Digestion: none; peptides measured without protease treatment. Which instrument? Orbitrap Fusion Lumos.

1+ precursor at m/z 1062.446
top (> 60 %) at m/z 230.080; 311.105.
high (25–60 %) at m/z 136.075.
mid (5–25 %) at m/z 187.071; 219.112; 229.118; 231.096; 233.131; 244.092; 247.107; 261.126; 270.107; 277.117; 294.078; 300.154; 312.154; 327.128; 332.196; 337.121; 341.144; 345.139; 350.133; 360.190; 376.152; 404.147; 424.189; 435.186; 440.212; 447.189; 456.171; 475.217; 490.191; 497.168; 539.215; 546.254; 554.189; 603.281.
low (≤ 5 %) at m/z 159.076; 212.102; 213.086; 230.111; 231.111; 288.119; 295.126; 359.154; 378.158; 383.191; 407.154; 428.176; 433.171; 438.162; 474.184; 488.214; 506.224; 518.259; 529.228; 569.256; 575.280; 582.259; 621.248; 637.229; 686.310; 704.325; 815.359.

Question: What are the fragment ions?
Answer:
y2 +EF 295.126
b2 +YM[Oxidation] 311.105
b3 +I 424.189
b4 +D 539.215
y2-H2O 277.117
y4-H2O 435.186
y5-H2O 506.224
y6-H2O 621.248
b2-CH4SO 247.107
b3-CH4SO 360.190
b4-CH4SO 475.217
b5-CH4SO 546.254
b6-CH4SO 603.281
b7-CH4SO 704.325
internal DAG 244.092
internal GTE-H2O 270.107
internal GTE 288.119
internal IDA 300.154
internal DAGT 345.139
internal AGTE 359.154
internal M[Oxidation]ID 376.152
internal M[Oxidation]IDA 447.189
immonium Y 136.075

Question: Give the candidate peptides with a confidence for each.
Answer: YM[Oxidation]IDAGTEF
Match confidence: almost certain

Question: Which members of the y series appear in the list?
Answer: y2.